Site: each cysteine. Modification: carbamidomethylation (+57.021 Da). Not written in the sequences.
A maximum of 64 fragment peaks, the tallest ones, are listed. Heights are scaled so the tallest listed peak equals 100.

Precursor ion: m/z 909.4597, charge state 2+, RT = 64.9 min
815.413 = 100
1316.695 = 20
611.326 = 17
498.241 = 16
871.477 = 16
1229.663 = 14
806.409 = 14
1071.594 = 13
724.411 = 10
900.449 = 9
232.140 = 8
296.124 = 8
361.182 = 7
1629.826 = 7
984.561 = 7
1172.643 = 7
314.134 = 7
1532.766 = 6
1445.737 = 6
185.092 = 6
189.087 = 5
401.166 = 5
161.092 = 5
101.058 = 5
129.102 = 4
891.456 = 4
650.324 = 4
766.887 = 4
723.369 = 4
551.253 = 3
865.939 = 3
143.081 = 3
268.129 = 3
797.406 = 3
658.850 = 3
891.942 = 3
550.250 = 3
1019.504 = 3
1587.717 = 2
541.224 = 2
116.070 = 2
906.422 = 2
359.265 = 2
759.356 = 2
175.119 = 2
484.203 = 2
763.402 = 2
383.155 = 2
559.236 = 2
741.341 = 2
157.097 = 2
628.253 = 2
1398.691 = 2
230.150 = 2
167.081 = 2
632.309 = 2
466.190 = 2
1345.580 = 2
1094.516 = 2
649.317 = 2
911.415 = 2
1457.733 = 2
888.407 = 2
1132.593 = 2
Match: STPSESGTSLFILHEGR
Estimated confidence: probable, 90%
Mods: none; Formula: C78H124N22O28; Precursor mass error: +5.1 ppm; Observed mass: 1816.905 Da; Residues the ladder does not order: none
Peak annotations:
815.413 = 100 (y15(2+))
1316.695 = 20 (y12)
611.326 = 17 (y5)
498.241 = 16 (y4)
871.477 = 16 (y7)
1229.663 = 14 (y11)
806.409 = 14 (y15-H2O(2+))
1071.594 = 13 (y9)
724.411 = 10 (y6)
900.449 = 9 (p-H2O(2+))
232.140 = 8 (y2)
296.124 = 8 (int PSE-H2O)
361.182 = 7 (y3)
1629.826 = 7 (y15)
984.561 = 7 (y8)
1172.643 = 7 (y10)
314.134 = 7 (int PSE)
1532.766 = 6 (y14)
1445.737 = 6 (y13)
185.092 = 6 (int PS)
189.087 = 5 (b2)
401.166 = 5 (int PSES)
161.092 = 5 (a2)
101.058 = 5 (unassigned)
129.102 = 4 (unassigned)
891.456 = 4 (unassigned)
650.324 = 4 (unassigned)
766.887 = 4 (y14(2+))
723.369 = 4 (y13(2+))
551.253 = 3 (unassigned)
865.939 = 3 (y16(2+))
143.081 = 3 (unassigned)
268.129 = 3 (b3-H2O)
797.406 = 3 (unassigned)
658.850 = 3 (y12(2+))
891.942 = 3 (unassigned)
550.250 = 3 (unassigned)
1019.504 = 3 (unassigned)
1587.717 = 2 (unassigned)
541.224 = 2 (unassigned)
116.070 = 2 (unassigned)
906.422 = 2 (unassigned)
359.265 = 2 (unassigned)
759.356 = 2 (unassigned)
175.119 = 2 (y1)
484.203 = 2 (b5-H2O)
763.402 = 2 (unassigned)
383.155 = 2 (unassigned)
559.236 = 2 (int PSESGT)
741.341 = 2 (unassigned)
157.097 = 2 (int PS-CO)
628.253 = 2 (b7-H2O)
1398.691 = 2 (unassigned)
230.150 = 2 (unassigned)
167.081 = 2 (int PS-H2O)
632.309 = 2 (unassigned)
466.190 = 2 (unassigned)
1345.580 = 2 (unassigned)
1094.516 = 2 (unassigned)
649.317 = 2 (unassigned)
911.415 = 2 (unassigned)
1457.733 = 2 (b14)
888.407 = 2 (unassigned)
1132.593 = 2 (unassigned)

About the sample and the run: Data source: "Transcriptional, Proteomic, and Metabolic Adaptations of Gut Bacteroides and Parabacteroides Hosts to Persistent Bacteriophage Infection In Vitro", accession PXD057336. Digestion protease: trypsin. Mass spectrometer Orbitrap Exploris 480, fragmentation HCD.